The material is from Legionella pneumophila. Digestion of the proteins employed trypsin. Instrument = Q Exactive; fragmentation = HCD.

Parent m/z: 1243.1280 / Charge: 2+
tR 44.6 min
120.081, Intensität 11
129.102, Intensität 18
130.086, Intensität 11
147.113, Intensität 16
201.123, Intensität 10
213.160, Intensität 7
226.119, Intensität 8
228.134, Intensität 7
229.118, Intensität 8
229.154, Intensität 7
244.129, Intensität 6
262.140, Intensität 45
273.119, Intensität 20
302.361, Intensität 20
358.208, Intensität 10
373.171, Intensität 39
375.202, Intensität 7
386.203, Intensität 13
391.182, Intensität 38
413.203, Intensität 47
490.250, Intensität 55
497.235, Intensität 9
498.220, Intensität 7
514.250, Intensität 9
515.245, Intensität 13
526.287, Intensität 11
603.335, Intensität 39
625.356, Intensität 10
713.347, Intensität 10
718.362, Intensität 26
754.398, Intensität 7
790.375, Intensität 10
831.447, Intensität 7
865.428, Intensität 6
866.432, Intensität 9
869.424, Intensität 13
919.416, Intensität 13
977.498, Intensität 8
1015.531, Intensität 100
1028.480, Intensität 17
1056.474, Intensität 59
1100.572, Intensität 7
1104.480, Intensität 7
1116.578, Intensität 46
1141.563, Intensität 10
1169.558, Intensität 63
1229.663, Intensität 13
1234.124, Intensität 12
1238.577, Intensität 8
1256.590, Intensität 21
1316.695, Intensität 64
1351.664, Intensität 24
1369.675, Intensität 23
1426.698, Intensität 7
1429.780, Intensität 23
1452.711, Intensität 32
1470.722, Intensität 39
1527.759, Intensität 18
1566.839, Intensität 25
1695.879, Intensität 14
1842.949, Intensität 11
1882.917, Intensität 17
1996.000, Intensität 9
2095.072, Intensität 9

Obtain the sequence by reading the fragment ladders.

Taking the precursor at m/z 1243.1280 with its charge of 2+, we get a neutral mass of 2484.241 Da.

In the y series, reading runs from the C-terminus and begins at water plus a proton (19.018):
y1 147.113: +128.095 = K
y2 262.140: +115.027 = D
y3 391.182: +129.042 = E
y4 490.250: +99.068 = V
y5 603.335: +113.085 = L/I
y6 718.362: +115.027 = D
y7 831.447: +113.085 = L/I
y9 1015.531: +184.084 = a gap that may be P + S (this step gives no order)
y10 1116.578: +101.047 = T
y11 1229.663: +113.085 = L/I
y12 1316.695: +87.032 = S
y13 1429.780: +113.085 = L/I
y14 1566.839: +137.059 = H
y15 1695.879: +129.040 = E
y16 1842.949: +147.070 = F
The gap from the last y ion to the whole peptide (MH+) is 642.30, which corresponds to an unread stretch

b ions: N-terminus first, starting mass one proton (1.007):
b? 273.119: +272.112 = an unread stretch
b? 386.203: +113.084 = L/I
b? 515.245: +129.042 = E
b? 790.375: +275.130 = a gap that may be F + Q, or K + M(+15.99) (this step gives no order)
b? 919.416: +129.041 = E
b? 1056.474: +137.058 = H
b? 1169.558: +113.084 = L/I
b? 1256.590: +87.032 = S
b? 1369.675: +113.085 = L/I
b? 1470.722: +101.047 = T
b? 1882.917: +412.195 = an unread stretch
b? 1996.000: +113.083 = L/I
b? 2095.072: +99.072 = V
What remains between the final b ion and the whole peptide (MH+, less water)? 372.17 = a mass that would fit W + W

Between the cleavages of b 515.245 and y 1842.949, by the precursor mass: 128.06 = Q

Result: {272.112}LEQFEHLSLT{184.084}LDLVEDK, incomplete where a mass is shown. Read L as L or I.

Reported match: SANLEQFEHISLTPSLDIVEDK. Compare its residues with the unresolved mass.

272.112 = SAN (calculated 272.112)
184.084 = PS (calculated 184.085)
Peptide mass: 2484.238 Da (calculated).

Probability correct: 99%
Matched peaks:
m/z 120.081: imm F
m/z 129.102: y(1)-H2O+
m/z 130.086: y(1)-NH3+
m/z 147.113: y(1)+
m/z 201.123: int. IS
m/z 213.160: int. IV
m/z 228.134: int. NL
m/z 229.118: int. LD
m/z 244.129: y(2)-H2O+
m/z 262.140: y(2)+
m/z 273.119: b(3)+
m/z 358.208: a(4)+
m/z 373.171: y(3)-H2O+
m/z 386.203: b(4)+
m/z 391.182: y(3)+
m/z 413.203: int. PSLD
m/z 490.250: y(4)+
m/z 497.235: b(5)-H2O+
m/z 498.220: b(5)-NH3+
m/z 515.245: b(5)+
m/z 526.287: int. PSLDI
m/z 603.335: y(5)+
m/z 625.356: int. PSLDIV
m/z 718.362: y(6)+
m/z 790.375: b(7)+
m/z 831.447: y(7)+
m/z 919.416: b(8)+
m/z 977.498: y(17)-NH3++
m/z 1015.531: y(9)+
m/z 1028.480: a(9)+
m/z 1056.474: b(9)+
m/z 1116.578: y(10)+
m/z 1141.563: a(10)+
m/z 1169.558: b(10)+
m/z 1229.663: y(11)+
m/z 1234.124: parent-H2O++
m/z 1238.577: b(11)-H2O+
m/z 1256.590: b(11)+
m/z 1316.695: y(12)+
m/z 1351.664: b(12)-H2O+
m/z 1369.675: b(12)+
m/z 1429.780: y(13)+
m/z 1452.711: b(13)-H2O+
m/z 1470.722: b(13)+
m/z 1566.839: y(14)+
m/z 1695.879: y(15)+
m/z 1842.949: y(16)+
m/z 1882.917: b(17)+
m/z 1996.000: b(18)+
m/z 2095.072: b(19)+